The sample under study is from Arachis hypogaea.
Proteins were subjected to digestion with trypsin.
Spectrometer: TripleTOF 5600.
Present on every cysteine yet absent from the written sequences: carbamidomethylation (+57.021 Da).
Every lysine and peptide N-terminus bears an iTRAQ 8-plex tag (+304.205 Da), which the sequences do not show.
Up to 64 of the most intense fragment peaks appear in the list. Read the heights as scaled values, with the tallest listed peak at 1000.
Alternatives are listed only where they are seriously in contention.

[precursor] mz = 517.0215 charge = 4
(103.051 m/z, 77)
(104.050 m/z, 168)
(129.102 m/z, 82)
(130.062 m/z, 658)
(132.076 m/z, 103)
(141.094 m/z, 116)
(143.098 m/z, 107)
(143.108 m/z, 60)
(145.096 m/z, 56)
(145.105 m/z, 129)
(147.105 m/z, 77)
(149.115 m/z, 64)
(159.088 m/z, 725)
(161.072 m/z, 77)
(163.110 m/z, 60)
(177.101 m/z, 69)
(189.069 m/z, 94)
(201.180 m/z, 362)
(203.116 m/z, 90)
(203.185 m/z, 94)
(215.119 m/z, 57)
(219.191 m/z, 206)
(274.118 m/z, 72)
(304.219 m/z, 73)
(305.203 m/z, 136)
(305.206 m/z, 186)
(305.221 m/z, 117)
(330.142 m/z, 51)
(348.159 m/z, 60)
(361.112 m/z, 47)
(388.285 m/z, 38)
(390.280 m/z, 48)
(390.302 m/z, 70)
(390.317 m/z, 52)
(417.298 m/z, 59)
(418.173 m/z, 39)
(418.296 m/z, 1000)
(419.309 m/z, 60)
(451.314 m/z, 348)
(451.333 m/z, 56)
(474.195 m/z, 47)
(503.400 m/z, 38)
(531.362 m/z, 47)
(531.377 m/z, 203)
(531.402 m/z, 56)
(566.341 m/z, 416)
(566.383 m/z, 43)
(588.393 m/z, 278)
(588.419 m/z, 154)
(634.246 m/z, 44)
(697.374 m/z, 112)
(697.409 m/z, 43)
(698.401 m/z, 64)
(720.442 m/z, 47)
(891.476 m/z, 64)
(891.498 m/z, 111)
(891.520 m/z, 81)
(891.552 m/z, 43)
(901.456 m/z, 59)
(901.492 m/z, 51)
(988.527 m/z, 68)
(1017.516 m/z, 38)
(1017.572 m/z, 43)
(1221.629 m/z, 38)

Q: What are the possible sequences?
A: LLGMGDWSGFMDK
Estimated probability: 0.99
Also possible: none

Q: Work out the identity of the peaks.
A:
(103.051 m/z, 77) ?
(104.050 m/z, 168) imm(M)
(129.102 m/z, 82) ?
(130.062 m/z, 658) ?
(132.076 m/z, 103) ?
(141.094 m/z, 116) ?
(143.098 m/z, 107) ?
(143.108 m/z, 60) ?
(145.096 m/z, 56) ?
(145.105 m/z, 129) ?
(147.105 m/z, 77) ?
(149.115 m/z, 64) ?
(159.088 m/z, 725) ?
(161.072 m/z, 77) ?
(163.110 m/z, 60) ?
(177.101 m/z, 69) ?
(189.069 m/z, 94) ?
(201.180 m/z, 362) ?
(203.116 m/z, 90) ?
(203.185 m/z, 94) ?
(215.119 m/z, 57) ?
(219.191 m/z, 206) ?
(274.118 m/z, 72) ?
(304.219 m/z, 73) ?
(305.203 m/z, 136) ?
(305.206 m/z, 186) ?
(305.221 m/z, 117) ?
(330.142 m/z, 51) ?
(348.159 m/z, 60) ?
(361.112 m/z, 47) ?
(388.285 m/z, 38) ?
(390.280 m/z, 48) ?
(390.302 m/z, 70) a1
(390.317 m/z, 52) ?
(417.298 m/z, 59) ?
(418.173 m/z, 39) ?
(418.296 m/z, 1000) b1
(419.309 m/z, 60) ?
(451.314 m/z, 348) y1
(451.333 m/z, 56) ?
(474.195 m/z, 47) ?
(503.400 m/z, 38) ?
(531.362 m/z, 47) ?
(531.377 m/z, 203) b2
(531.402 m/z, 56) ?
(566.341 m/z, 416) y2
(566.383 m/z, 43) ?
(588.393 m/z, 278) b3
(588.419 m/z, 154) ?
(634.246 m/z, 44) ?
(697.374 m/z, 112) y3
(697.409 m/z, 43) ?
(698.401 m/z, 64) ?
(720.442 m/z, 47) ?
(891.476 m/z, 64) ?
(891.498 m/z, 111) b6
(891.520 m/z, 81) ?
(891.552 m/z, 43) ?
(901.456 m/z, 59) ?
(901.492 m/z, 51) y5
(988.527 m/z, 68) y6
(1017.516 m/z, 38) ?
(1017.572 m/z, 43) ?
(1221.629 m/z, 38) b9

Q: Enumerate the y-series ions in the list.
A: y1, y2, y3, y5 and y6.

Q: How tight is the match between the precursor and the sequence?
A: -3.1 ppm, based on a calculated m/z of 517.0231.